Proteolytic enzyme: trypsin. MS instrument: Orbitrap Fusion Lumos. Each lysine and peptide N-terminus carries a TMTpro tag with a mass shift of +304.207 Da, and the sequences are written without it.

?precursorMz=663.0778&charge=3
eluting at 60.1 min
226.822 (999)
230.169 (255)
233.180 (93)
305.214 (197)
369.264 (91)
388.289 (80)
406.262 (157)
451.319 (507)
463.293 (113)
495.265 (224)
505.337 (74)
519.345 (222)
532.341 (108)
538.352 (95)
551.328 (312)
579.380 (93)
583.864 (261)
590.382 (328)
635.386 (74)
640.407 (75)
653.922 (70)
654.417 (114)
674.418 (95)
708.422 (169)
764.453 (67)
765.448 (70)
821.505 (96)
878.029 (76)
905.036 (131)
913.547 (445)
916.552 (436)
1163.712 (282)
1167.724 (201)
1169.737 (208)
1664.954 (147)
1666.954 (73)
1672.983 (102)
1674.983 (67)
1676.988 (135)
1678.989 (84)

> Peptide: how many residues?
Length: 9 residues.

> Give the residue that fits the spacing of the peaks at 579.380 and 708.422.
They sit 129.042 apart, and that matches glutamate (E) (residue mass 129.043).

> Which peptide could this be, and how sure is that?
KMGIQLEQK, 99%

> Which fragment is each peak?
cleaved tag (305.214), b1++ (369.264), y1 (451.319), b3++ (463.293), y7-H2O++ (551.328), y2 (579.380), b5++ (583.864), b6++ (640.407), y3 (708.422), y4 (821.505)

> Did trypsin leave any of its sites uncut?
Missed cleavage count: 1; located after K1.

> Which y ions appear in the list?
y1, y2, y3 and y4.

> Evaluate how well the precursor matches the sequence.
m/z calculated: 663.0779. Resulting error: -0.1 ppm.